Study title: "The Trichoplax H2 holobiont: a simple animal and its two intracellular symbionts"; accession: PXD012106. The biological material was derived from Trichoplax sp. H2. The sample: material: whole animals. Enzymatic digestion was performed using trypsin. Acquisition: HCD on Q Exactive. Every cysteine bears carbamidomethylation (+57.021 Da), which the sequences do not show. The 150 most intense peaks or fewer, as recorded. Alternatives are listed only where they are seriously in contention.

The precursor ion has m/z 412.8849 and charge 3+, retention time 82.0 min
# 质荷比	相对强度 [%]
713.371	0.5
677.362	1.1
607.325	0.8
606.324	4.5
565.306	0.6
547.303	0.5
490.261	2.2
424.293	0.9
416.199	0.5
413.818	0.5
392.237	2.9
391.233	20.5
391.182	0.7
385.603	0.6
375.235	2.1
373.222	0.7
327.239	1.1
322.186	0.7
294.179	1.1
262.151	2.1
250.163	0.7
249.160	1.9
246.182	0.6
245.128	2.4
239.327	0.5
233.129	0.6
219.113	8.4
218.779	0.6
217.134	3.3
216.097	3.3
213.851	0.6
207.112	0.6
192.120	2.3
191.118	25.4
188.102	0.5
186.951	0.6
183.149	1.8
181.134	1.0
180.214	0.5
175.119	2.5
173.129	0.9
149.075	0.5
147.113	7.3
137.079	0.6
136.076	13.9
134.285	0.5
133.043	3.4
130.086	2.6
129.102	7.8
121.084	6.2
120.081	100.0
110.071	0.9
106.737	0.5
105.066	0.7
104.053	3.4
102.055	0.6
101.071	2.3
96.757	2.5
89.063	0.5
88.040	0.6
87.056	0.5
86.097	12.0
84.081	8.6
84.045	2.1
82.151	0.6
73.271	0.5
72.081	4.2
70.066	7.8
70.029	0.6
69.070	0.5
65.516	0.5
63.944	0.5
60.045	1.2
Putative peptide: KVVPYCDISR, very high
Mods: only the fixed ones
Elemental formula: C54H89N15O16S
Precursor mass error: -0.3 ppm
Share of listed intensity explained: 22%
Measured neutral mass: 1235.633 Da
Order not shown by the fragments: K1-V3
Peak labels:
- 60.05: imm(S)
- 70.07: imm(P)
- 72.08: imm(V)
- 84.08: imm(K-NH3)
- 86.10: imm(L/I)
- 88.04: imm(D)
- 133.04: imm(C(cam))
- 136.08: imm(Y)
- 137.08: imm(Y) isotope
- 175.12: y1
- 245.13: y2-NH3
- 262.15: y2
- 294.18: b5++
- 327.24: b3
- 375.24: y3
- 424.29: b4
- 490.26: y4